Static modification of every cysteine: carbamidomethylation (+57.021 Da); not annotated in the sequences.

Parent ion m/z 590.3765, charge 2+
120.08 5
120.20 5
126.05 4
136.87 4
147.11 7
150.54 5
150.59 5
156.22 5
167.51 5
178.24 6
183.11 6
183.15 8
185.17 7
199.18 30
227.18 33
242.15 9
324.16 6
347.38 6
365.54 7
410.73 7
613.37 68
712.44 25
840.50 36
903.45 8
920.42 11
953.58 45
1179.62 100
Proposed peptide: LLLQVPELVR
Est. probability: 0.90
Elemental formula: C55H98N14O14
Theoretical neutral mass: 1178.7387 Da
Order not fixed by the main ion series: P6-R10
Peaks accounted for:
199.18 a2+
227.18 b2+
242.15 internal-LQ
613.37 y5+
712.44 y6+
840.50 y7+
953.58 y8+

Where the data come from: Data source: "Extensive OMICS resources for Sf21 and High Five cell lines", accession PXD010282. Species listed for the study: Spodoptera frugiperda and Trichoplusia ni. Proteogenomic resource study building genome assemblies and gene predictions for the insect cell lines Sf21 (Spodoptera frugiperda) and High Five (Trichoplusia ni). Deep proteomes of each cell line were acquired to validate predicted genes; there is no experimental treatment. Experimental condition: strain: High Five; material: cells; extract: tryptic peptides, high pH reversed-phase prefractionated; method: MaxQuant Andromeda peak list, HCD FTMS. The protein sample was treated with trypsin for digestion. Processing: isotope clusters collapsed and converted to charge 1; other peaks left as measured.